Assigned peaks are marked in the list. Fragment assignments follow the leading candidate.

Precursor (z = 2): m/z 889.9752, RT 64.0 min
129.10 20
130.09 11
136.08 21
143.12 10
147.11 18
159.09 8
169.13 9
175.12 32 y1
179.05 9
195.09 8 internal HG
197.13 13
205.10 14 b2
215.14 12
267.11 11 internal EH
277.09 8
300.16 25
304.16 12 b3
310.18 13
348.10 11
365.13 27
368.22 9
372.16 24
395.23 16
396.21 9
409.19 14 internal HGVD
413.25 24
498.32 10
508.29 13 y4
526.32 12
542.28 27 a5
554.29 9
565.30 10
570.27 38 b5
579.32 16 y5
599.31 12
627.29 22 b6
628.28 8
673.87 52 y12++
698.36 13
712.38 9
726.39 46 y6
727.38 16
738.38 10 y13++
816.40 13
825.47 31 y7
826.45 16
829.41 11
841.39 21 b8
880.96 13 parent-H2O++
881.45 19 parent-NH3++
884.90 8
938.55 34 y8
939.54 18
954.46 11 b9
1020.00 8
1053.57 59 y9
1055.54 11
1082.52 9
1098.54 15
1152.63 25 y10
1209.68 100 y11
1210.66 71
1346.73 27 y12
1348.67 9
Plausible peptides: {"FGVEHGVDIVFASFVR": "secure, 99%"}
Modified residues: none; Calculated mass: 1777.9152 Da; Precursor error: +11.6 ppm; Explained intensity: 53%; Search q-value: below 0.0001; Source protein: Pyruvate kinase PKLR (PKLR, P30613); Measured neutral mass: 1777.936 Da; Order not fixed by the main ion series: F1-G2, S13-V15

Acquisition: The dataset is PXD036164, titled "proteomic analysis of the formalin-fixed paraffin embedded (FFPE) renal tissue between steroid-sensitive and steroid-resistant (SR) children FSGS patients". The sample is from Homo sapiens. Conditions of this sample: material: kidney biopsy, formalin-fixed paraffin-embedded; clinical group: focal segmental glomerulosclerosis (children). Enzyme used for proteolysis: trypsin. Recorded with HCD fragmentation (instrument: Q Exactive HF).